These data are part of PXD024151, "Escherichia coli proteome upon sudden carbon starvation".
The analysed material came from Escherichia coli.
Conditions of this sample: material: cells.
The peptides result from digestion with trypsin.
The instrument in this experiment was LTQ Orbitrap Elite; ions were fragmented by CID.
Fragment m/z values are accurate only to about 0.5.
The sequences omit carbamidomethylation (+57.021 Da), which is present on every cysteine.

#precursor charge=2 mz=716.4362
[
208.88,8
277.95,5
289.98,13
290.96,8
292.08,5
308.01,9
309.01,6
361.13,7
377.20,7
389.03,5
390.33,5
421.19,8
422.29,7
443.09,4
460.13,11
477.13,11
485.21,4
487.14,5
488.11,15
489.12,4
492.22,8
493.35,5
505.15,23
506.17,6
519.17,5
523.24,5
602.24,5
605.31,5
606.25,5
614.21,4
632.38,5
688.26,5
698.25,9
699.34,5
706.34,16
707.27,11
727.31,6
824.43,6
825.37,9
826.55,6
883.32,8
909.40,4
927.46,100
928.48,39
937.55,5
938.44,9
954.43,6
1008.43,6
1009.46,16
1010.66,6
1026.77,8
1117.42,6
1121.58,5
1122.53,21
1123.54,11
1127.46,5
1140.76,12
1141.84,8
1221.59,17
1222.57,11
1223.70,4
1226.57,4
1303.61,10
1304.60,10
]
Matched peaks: 519.17: y5 | 632.38: y6 | 927.46: y9 | 1140.76: y11 | 1303.61: y12 | 505.15: b4 | 602.24: b5 | 1127.46: b10 | 614.21: y6-H2O | 909.40: y9-H2O | 1008.43: y10-H2O | 1009.46: y10-NH3 | 1122.53: y11-H2O | 389.03: b3-NH3 | 487.14: b4-H2O | 488.11: b4-NH3 | 477.13: a4 | 489.12: b4-NH3 13C | 506.17: b4 13C | 928.48: y9 13C | 1010.66: y10-NH3 13C | 1123.54: y11-H2O 13C | 1141.84: y11 13C | 1304.60: y12 13C
Candidate: KYNVPVVLTLGTK
Posterior probability: 99%
Runners-up: none
Formula: C67H114N16O18 | Monoisotopic mass: 1430.8497 Da | Error: +5.7 ppm | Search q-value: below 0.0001 | Species: Escherichia coli | Precursor neutral mass: 1430.858 Da